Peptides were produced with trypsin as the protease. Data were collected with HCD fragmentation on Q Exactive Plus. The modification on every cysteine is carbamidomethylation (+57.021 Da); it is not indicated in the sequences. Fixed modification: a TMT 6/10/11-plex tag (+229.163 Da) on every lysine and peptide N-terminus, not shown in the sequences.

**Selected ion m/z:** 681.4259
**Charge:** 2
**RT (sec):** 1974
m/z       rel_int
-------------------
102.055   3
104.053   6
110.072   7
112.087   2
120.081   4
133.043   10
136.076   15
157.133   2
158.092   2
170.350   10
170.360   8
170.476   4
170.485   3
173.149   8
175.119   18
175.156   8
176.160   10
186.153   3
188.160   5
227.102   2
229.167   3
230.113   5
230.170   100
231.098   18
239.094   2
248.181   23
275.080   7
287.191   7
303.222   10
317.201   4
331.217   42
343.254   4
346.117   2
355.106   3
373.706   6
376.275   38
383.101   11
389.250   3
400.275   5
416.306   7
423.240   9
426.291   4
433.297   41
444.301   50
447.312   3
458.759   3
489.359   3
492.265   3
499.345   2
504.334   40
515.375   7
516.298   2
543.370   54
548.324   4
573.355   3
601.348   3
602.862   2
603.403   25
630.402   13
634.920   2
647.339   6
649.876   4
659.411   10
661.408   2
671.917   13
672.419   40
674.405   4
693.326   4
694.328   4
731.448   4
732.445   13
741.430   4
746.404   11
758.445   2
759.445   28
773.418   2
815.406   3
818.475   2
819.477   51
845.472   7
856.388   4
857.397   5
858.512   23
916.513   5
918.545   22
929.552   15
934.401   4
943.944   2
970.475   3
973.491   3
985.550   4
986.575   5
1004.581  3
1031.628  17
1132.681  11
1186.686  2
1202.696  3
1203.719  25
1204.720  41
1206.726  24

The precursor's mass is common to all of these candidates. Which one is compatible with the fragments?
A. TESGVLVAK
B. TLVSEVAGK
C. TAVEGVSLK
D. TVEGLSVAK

B fits best.

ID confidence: 0.99
Peaks accounted for: Imm-E 102.055, whole tag 230.170, a(1) 303.222, b(1) 331.217, y(1) 376.275, a(2) 416.306, b(2)-18 426.291, y(2) 433.297, b(2) 444.301, y(3) 504.334, a(3) 515.375, b(3) 543.370, y(4) 603.403, b(4) 630.402, prec-18^2 672.419, a(5) 731.448, y(5) 732.445, b(5)-18 741.430, b(5) 759.445, y(6) 819.477, b(6) 858.512, y(7) 918.545, b(7) 929.552, b(8) 986.575, y(8) 1031.628